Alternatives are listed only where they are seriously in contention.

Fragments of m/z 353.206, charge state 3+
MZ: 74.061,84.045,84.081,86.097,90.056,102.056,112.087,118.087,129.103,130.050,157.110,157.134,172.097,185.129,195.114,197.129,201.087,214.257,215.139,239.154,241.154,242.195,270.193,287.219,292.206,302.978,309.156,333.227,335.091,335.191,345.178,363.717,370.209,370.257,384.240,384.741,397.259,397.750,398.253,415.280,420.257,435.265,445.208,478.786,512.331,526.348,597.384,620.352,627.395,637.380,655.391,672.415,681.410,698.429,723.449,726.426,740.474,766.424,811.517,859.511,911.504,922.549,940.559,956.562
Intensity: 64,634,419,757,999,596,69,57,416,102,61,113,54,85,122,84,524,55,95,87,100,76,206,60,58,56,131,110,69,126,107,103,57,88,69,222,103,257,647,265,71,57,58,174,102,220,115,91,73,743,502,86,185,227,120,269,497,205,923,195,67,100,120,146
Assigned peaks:
90.056  y1
270.193  b2
398.253  b3
526.348  b4
655.391  b5
384.741  b6^2
420.257  b7^2
201.087  y2-H2O
637.380  b5-H2O
370.257  a3
627.395  a5
84.045  imm(E-H2O)
84.081  imm(K-NH3)
86.097  imm(L/I)
102.056  imm(E)
112.087  imm(R-NH3)
Suggested sequence: RLQKELAEA (0.99)
Modifications: none; Elemental formula: C45H80N14O15; Intensity explained: 50%; Source protein: Autophagy-related protein 16-1 (ATG16L1, Q676U5); Taxon: Homo sapiens; Measured neutral mass: 1056.596 Da; Residues the ladder does not order: R1-L2

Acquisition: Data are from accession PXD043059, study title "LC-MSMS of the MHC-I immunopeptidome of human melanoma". Taxonomy: Homo sapiens. Sample details: extract: MHC class I immunoprecipitated peptides. Measurement was carried out with no protease digestion. Instrument of acquisition: orbitrap.